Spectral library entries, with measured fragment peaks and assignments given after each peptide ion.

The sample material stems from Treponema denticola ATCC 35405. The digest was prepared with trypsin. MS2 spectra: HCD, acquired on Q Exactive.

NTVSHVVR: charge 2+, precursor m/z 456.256
- 597.346, 100 y5+
- 129.102, 76
- 175.119, 50 y1+
- 696.414, 49 y6+
- 188.103, 35 a2+
- 324.166, 30 internal-VSH
- 216.098, 30 b2+
- 510.315, 30 y4+
- 147.113, 29
- 136.076, 28
- 373.255, 28 y3+
- 198.087, 26 b2-H2O+
- 130.086, 25
- 225.099, 25 internal-SH
- 171.077, 25
- 173.129, 20 internal-TV-CO
- 299.177, 20 y5++
- 143.081, 20
- 252.110, 18
- 255.661, 17 y4++
- 274.188, 17 y2+
- 183.055, 12
- 120.081, 12
- 237.134, 11 internal-HV
- 129.066, 11
- 235.085, 11
- 423.236, 10 internal-VSHV
- 396.820, 9
- 270.145, 9
- 258.145, 8
- 418.153, 7
- 807.447, 7
- 297.155, 7 b3-H2O+
- 166.061, 7
- 580.321, 7 y5-NH3+
- 235.119, 7
- 607.331, 6
- 207.088, 6 internal-SH-H2O
- 399.233, 6 y7++
- 390.229, 6 y7-H2O++
- 158.093, 6 y1-NH3+
- 276.155, 6
- 579.336, 6 y5-H2O+
- 797.461, 6 y7+
- 155.118, 6
- 424.735, 6
- 183.113, 5 internal-TV-H2O
- 269.161, 5
- 181.061, 5
- 348.710, 5 y6++
- 244.166, 5
- 207.112, 5
- 209.141, 4 internal-HV-CO
- 306.156, 3 internal-VSH-H2O
- 253.118, 3
- 153.066, 3
- 382.213, 3
- 199.071, 3 b2-NH3+
- 289.163, 3
- 201.123, 3 internal-TV
- 678.414, 3
- 523.263, 3
- 240.134, 3
- 447.748, 3 precursor-NH3++
Estimated confidence: 99%

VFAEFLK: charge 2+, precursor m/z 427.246
- 120.081, 100 imm. F
- 348.156, 34 internal-FAE
- 129.102, 30 y1-H2O+
- 147.113, 26 y1+
- 219.149, 24 a2+
- 201.087, 20 internal-AE
- 130.086, 16 y1-NH3+
- 260.197, 15 y2+
- 566.309, 15
- 136.076, 14
- 607.345, 13 y5+
- 219.114, 13 internal-FA
- 175.119, 13
- 145.097, 11
- 407.266, 11 y3+
- 199.181, 11
- 272.172, 9
- 169.134, 7
- 233.165, 6 internal-FL-CO
- 191.118, 6 internal-FA-CO
- 754.416, 6 y6+
- 251.150, 5
- 178.086, 5
- 277.118, 5 internal-EF
- 247.144, 4 b2+
- 245.127, 4
- 133.043, 4
- 374.241, 4
- 260.107, 4
- 598.367, 4
- 536.307, 4 y4+
- 173.093, 4 internal-AE-CO
- 495.224, 4 internal-FAEF
- 158.093, 4
- 244.166, 4
- 513.278, 4
- 217.133, 4
- 728.396, 3
- 469.256, 3
- 245.165, 3
- 217.082, 3
- 249.123, 3 internal-EF-CO
- 613.367, 3
- 467.228, 3
- 305.161, 3
- 261.160, 3 internal-FL
- 303.135, 3
- 201.123, 3
- 322.188, 3
- 227.176, 3
- 487.324, 2
- 242.186, 2 y2-H2O+
- 549.282, 2
- 255.145, 2
- 518.299, 2 y4-H2O+
- 159.059, 2
- 856.484, 2
- 181.061, 2
- 273.136, 2
- 197.129, 2
- 223.156, 2
- 255.110, 2
- 177.103, 2
- 626.363, 2
Estimated confidence: 99%

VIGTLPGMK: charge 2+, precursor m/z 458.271
- 432.228, 100 y4+
- 185.165, 70 a2+
- 175.119, 32
- 703.380, 25 y7+
- 155.082, 21 internal-PG
- 688.399, 15
- 129.102, 15 y1-H2O+
- 199.181, 15
- 136.076, 13
- 335.176, 13 y3+
- 147.113, 12 y1+
- 286.122, 12 internal-PGM
- 213.160, 11 b2+
- 441.282, 11
- 278.153, 11 y2+
- 328.198, 10
- 254.150, 9 internal-IGT-H2O
- 345.213, 9
- 271.177, 8
- 171.113, 8 internal-IG
- 158.093, 8
- 120.081, 7
- 589.332, 7
- 545.314, 6 y5+
- 130.086, 6 y1-NH3+
- 460.288, 6
- 304.132, 5
- 414.218, 5 y4-H2O+
- 685.372, 5 y7-H2O+
- 258.126, 5
- 172.108, 5
- 674.382, 5
- 227.175, 5
- 300.155, 5
- 248.161, 4
- 229.119, 4
- 255.113, 4
- 311.174, 4
- 801.481, 3
- 143.118, 3 internal-IG-CO
- 424.256, 3
- 185.129, 3
- 816.465, 3 y8+
- 272.161, 3 internal-IGT
- 646.361, 3 y6+
- 283.144, 3
- 398.169, 3
- 260.143, 3 y2-H2O+
- 259.140, 3
- 199.107, 3
- 310.174, 2
- 156.113, 2
- 301.155, 2
- 249.161, 2
- 408.226, 2
- 284.197, 1
- 173.129, 1
- 539.262, 1
- 185.182, 1
- 157.134, 1
- 201.124, 1
- 288.202, 1
- 226.154, 1
- 146.060, 1
Estimated confidence: 99%

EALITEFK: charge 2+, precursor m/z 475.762
- 294.182, 100 y2+
- 129.102, 42 y1-H2O+
- 147.113, 41 y1+
- 524.272, 35 y4+
- 183.077, 32 b2-H2O+
- 173.092, 28 a2+
- 130.086, 26 y1-NH3+
- 637.357, 26 y5+
- 326.171, 26 internal-ITE-H2O
- 155.082, 26
- 231.097, 25 internal-TE
- 120.081, 24 imm. F
- 344.181, 24 internal-ITE
- 200.103, 21
- 166.050, 18
- 197.129, 17 internal-IT-H2O
- 201.087, 17 b2+
- 405.212, 16 y3-H2O+
- 243.134, 16
- 215.139, 16 internal-IT
- 276.171, 16 y2-H2O+
- 199.181, 15 internal-LI-CO
- 750.441, 13 y6+
- 203.103, 11 internal-TE-CO
- 213.087, 11 internal-TE-H2O
- 187.144, 10 internal-IT-CO
- 508.316, 7
- 455.215, 6
- 619.345, 6 y5-H2O+
- 423.225, 6 y3+
- 227.176, 6 internal-LI
- 437.203, 6
- 296.160, 5 b3-H2O+
- 131.082, 3
- 411.262, 3
- 225.124, 3
- 439.257, 3
- 249.124, 3
- 430.745, 2
- 310.212, 2
- 378.166, 2 internal-TEF
- 407.264, 2
- 183.062, 2
- 354.166, 2
- 175.119, 2
- 268.168, 2
- 429.270, 2
- 233.165, 2
- 457.266, 2 internal-LITE
- 314.171, 2 b3+
- 159.077, 2
- 861.476, 2
- 136.075, 2
- 185.128, 2 internal-AL
- 381.248, 2
- 140.071, 2
- 277.155, 2 y2-NH3+
- 313.183, 2
- 168.066, 2
- 463.256, 2
- 473.242, 1
- 227.138, 1
- 355.162, 1
- 159.090, 1
Estimated confidence: 99%